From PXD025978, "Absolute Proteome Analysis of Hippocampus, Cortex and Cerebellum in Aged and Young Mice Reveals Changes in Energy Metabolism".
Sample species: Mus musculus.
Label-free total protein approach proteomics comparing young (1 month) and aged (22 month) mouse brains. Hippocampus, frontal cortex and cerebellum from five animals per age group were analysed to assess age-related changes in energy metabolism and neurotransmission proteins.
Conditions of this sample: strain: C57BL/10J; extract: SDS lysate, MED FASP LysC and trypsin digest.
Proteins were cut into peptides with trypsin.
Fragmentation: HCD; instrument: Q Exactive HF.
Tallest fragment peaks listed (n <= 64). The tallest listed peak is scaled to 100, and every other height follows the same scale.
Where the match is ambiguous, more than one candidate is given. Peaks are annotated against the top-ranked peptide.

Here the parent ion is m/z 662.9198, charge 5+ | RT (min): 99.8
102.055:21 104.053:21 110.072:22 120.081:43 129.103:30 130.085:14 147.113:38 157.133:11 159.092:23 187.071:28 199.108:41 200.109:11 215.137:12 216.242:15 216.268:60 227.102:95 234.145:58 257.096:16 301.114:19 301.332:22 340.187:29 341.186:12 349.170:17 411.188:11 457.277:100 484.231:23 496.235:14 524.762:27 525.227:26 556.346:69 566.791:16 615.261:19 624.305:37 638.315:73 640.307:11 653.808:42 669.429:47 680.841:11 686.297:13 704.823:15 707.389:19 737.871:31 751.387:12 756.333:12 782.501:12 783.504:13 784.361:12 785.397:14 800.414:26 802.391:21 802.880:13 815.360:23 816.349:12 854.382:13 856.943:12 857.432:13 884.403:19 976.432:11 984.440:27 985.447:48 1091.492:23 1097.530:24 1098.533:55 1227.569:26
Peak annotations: 147.113: y1 | 566.791: y10 2+ | 624.305: y11 2+ | 680.841: y12 2+ | 737.871: y13 2+ | 802.391: y14 2+ | 484.231: b4 | 615.261: b5 | 686.297: b6 | 815.360: b7 | 704.823: b13 2+ | 129.103: y1-H2O | 130.085: y1-NH3 | 102.055: imm(E) | 104.053: imm(M) | 110.072: imm(H) | 120.081: imm(F) | 159.092: imm(W)
Proposed sequence: HQAFMAELASHQGWLENIDAEGRQLMAEK - highly likely
PTMs: none; Monoisotopic mass: 3309.5659 Da; Explained intensity: 25%; Bond coverage: 11 of 28; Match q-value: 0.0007; Organism: Mus musculus; Precursor neutral mass: 3309.563 Da; Residues the ladder does not order: H1-F4, L8-G13, W14-L15, A20-E28